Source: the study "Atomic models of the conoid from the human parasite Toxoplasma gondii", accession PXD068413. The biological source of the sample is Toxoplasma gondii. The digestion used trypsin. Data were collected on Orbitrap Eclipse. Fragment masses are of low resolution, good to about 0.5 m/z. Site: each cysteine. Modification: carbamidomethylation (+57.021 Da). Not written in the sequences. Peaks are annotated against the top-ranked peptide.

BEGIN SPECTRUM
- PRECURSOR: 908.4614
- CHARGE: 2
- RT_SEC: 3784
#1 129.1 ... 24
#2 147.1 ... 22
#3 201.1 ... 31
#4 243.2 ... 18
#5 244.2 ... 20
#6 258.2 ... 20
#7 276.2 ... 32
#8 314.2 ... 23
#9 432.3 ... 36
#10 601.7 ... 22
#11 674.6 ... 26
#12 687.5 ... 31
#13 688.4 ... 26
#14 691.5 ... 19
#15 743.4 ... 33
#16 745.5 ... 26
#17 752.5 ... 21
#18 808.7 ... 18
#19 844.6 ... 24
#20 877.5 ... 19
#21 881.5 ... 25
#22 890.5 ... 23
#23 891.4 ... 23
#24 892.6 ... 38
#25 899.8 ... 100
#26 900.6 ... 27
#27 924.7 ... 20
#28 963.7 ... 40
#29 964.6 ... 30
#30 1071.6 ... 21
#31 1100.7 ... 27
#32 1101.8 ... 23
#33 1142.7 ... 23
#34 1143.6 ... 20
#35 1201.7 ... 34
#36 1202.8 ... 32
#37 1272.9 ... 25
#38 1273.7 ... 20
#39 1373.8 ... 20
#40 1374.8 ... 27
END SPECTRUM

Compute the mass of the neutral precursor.
From (m/z − 1.00728) × 2 we get 1814.908 Da.

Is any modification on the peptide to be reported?
No, none.

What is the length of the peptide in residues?
17 amino acid residues.

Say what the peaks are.
y1+ +K = 147.1, y2+ +E = 276.2, y4+ +GV = 432.3, y6+ +LE = 674.6, y7+ +A = 745.5, y8+ +F = 892.6, y9+ +A = 963.7, y10+ +H = 1100.7, y11+ +T = 1201.7, y11++ = 601.7, y12+ +A = 1272.9, y13+ +T = 1373.8, y13++ = 687.5, y15++ +LE = 808.7, b2+ +EA = 201.1, b3+ +L = 314.2, b9+ = 924.7, b10+ +F = 1071.6, b11+ +A = 1142.7, y2-H2O+ = 258.2, precursor-H2O++ = 899.8, y9+ isotope = 964.6, y10+ isotope = 1101.8, b11+ isotope = 1143.6, y11+ isotope = 1202.8, y12+ isotope = 1273.7

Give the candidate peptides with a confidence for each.
EALETATHAFALEGVEK - secure, 99%

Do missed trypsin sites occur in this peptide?
No, none.

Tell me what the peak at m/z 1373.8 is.
The annotation at m/z 1373.8 is y13+, which stands for the last 13 residues (TATHAFALEGVEK), charge 1+.

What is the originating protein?
ER membrane protein complex subunit 3 (TGME49_230100, A0A125YFK0), residues 251 to 267.